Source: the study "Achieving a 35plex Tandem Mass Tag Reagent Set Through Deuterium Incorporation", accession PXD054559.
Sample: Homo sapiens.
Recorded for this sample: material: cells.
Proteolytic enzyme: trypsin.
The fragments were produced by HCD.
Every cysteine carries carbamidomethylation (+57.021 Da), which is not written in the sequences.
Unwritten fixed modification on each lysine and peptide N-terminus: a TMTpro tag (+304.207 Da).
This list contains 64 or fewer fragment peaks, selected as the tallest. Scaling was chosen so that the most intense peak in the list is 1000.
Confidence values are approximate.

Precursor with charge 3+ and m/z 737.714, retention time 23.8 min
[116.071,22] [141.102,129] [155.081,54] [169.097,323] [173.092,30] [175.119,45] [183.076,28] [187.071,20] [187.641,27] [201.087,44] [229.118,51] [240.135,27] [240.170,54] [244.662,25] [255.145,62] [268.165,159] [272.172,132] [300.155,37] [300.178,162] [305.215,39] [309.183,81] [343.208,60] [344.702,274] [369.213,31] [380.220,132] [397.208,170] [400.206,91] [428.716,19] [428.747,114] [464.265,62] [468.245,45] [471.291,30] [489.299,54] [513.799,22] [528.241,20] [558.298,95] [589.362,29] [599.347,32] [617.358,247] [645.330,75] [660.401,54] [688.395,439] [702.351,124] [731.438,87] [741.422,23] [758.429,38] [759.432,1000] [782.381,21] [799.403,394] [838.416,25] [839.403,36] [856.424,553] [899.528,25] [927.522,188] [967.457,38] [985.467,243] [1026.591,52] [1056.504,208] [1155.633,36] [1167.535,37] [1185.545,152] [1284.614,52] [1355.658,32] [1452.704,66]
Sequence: PSQAAPAVEAEGPGSSQAPR
Estimated probability: 99%
Alternatives: none found
Chemical formula: C87[13C]7H152N26[15N]2O33
Backbone bonds with an ion: 17 of 19
Protein match: Alpha-taxilin (TXLNA, P40222)
Position in protein: 34-53
Protein's organism: Homo sapiens
Observed mass: 2210.120 Da
Ions assigned: 141.102 int(AP-CO) | 155.081 int(GP) | 169.097 int(AP) | 173.092 int(EA-CO) | 175.119 y1+ | 183.076 int(EA-H2O) | 187.071 int(EG) | 201.087 int(EA) | 229.118 int(VE) | 240.135 int(AAP) | 255.145 y2-NH3+ | 268.165 int(PAV) | 272.172 y2+ | 300.155 int(AVE) | 305.215 cleaved tag | 343.208 y3+ | 397.208 int(PAVE) | 400.206 y8++ | 428.716 y9++ | 468.245 int(PAVEA) | 471.291 b2-H2O+ | 489.299 b2+ | 528.241 int(PGSSQA) | 558.298 y5+ | 589.362 a3+ | 599.347 b3-H2O+ | 617.358 b3+ | 645.330 y6+ | 660.401 a4+ | 688.395 b4+ | 702.351 y7+ | 731.438 a5+ | 741.422 b5-H2O+ | 759.432 b5+ | 782.381 y8-NH3+ | 799.403 y8+ | 838.416 y9-H2O+ | 839.403 y9-NH3+ | 856.424 y9+ | 899.528 a7+ | 927.522 b7+ | 967.457 y10-H2O+ | 985.467 y10+ | 1026.591 b8+ | 1056.504 y11+ | 1155.633 b9+ | 1167.535 y12-H2O+ | 1185.545 y12+ | 1284.614 y13+ | 1355.658 y14+ | 1452.704 y15+